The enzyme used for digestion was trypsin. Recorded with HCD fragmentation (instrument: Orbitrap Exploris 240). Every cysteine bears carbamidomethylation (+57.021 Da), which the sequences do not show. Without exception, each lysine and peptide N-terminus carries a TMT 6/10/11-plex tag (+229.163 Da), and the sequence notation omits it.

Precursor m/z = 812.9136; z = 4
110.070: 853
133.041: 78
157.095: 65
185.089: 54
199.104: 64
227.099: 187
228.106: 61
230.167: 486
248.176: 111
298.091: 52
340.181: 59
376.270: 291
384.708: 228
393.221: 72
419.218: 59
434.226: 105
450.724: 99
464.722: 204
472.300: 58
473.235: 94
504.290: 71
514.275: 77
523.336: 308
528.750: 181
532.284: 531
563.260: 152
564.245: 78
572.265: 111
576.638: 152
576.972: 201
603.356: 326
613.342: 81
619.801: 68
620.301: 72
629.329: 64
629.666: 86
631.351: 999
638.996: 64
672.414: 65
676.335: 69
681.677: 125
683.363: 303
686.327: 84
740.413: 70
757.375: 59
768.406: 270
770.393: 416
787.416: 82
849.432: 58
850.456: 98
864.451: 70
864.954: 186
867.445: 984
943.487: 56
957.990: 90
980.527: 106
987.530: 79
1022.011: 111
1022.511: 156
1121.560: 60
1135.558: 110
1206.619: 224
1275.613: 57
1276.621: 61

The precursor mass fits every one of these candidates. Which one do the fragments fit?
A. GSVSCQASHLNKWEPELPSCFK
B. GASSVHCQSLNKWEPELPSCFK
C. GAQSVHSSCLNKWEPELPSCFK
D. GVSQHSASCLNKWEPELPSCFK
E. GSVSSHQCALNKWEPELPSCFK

B - GASSVHCQSLNKWEPELPSCFK. Matching the b and y ions to the spectrum gives 13 for A, 19 for B, 13 for C, 13 for D and 13 for E.

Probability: 99%
Assignments:
- 110.070: immonium H
- 133.041: immonium C(cam)
- 157.095: int PS-CO
- 185.089: int PS
- 199.104: int EP-CO
- 227.099: int EP
- 230.167: tag ion
- 298.091: int HC
- 340.181: int PEL
- 376.270: y1
- 384.708: b6²⁺
- 434.226: y5²⁺
- 464.722: b7²⁺
- 472.300: int NK
- 504.290: a4
- 514.275: b4-H2O
- 523.336: y2
- 528.750: b8²⁺
- 532.284: b4
- 563.260: b9-H2O²⁺
- 572.265: b9²⁺
- 576.638: b12³⁺
- 576.972: b12³⁺ iso1
- 603.356: a5
- 613.342: b5-H2O
- 619.801: b10-H2O²⁺
- 620.301: b10-H2O²⁺ iso1
- 631.351: b5
- 672.414: int SLNK
- 681.677: b14³⁺
- 683.363: y3
- 740.413: a6
- 768.406: b6
- 770.393: y4
- 787.416: int NKWE
- 849.432: y5-H2O
- 864.451: b12²⁺
- 867.445: y5
- 980.527: y6
- 1022.011: b14²⁺
- 1022.511: b14²⁺ iso1
- 1206.619: y8